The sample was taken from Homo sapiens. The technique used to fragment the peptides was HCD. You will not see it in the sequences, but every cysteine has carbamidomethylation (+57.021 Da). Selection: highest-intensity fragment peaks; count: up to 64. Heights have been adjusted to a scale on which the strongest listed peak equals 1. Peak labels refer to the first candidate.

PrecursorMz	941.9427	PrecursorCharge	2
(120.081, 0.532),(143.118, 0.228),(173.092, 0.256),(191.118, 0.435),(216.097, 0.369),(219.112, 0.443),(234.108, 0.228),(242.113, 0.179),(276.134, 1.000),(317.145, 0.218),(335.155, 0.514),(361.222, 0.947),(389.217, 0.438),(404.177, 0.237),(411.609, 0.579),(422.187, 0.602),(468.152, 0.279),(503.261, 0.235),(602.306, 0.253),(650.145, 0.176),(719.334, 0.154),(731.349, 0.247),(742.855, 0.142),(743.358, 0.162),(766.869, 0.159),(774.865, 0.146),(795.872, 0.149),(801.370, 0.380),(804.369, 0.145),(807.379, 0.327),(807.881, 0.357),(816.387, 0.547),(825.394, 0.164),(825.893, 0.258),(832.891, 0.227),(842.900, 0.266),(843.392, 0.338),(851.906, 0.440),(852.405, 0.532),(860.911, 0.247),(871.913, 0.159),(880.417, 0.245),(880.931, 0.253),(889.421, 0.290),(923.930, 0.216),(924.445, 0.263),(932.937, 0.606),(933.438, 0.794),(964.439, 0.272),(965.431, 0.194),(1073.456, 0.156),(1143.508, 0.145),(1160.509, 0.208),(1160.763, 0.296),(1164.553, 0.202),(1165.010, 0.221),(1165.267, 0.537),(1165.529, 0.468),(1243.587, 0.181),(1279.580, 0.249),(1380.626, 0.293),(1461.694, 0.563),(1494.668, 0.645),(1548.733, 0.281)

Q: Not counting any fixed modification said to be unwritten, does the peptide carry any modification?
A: No modification to report.

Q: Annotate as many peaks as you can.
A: 234.108 y_3 +AGS; 335.155 y_4 +T; 422.187 y_5 +S; 801.370 y_8 +HEL; 964.439 y_9 +Y; 1164.553 y_11 +SL; 1279.580 y_12 +D; 1380.626 y_13 +T; 1494.668 y_14 +N; 832.891 y_16++ +GI; 219.112 b_2 +AF; 276.134 b_3 +G; 389.217 b_4 +I; 503.261 b_5 +N; 719.334 b_7 +TD; 1461.694 b_13; 731.349 b_13++; 1548.733 b_14 +S; 774.865 b_14++; 825.394 b_15++ +T; 860.911 b_16++ +A; 889.421 b_17++ +G; 216.097 y_3-H2O; 317.145 y_4-H2O; 404.177 y_5-H2O; 795.872 y_15-NH3++; 816.387 b_15-H2O++; 851.906 b_16-H2O++; 852.405 b_16-NH3++; 880.417 b_17-H2O++; 191.118 a_2; 361.222 a_4; 932.937 prec-H2O++; 933.438 prec-NH3++; 173.092 int. TA; 120.081 imm F; 825.893 b_15++ isotope

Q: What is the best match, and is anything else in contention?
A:
1. AFGINTDSLYHELSTAGS [firm]

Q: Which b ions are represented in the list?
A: b2, b3, b4, b5, b7, b13, b14, b15, b16 and b17.

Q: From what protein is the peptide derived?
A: C-Jun-amino-terminal kinase-interacting protein 3 (MAPK8IP3, Q9UPT6), residues 374 to 391.

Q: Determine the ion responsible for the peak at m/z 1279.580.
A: m/z 1279.580 is due to y_12, that is, the last 12 residues (DSLYHELSTAGS), charge 1+.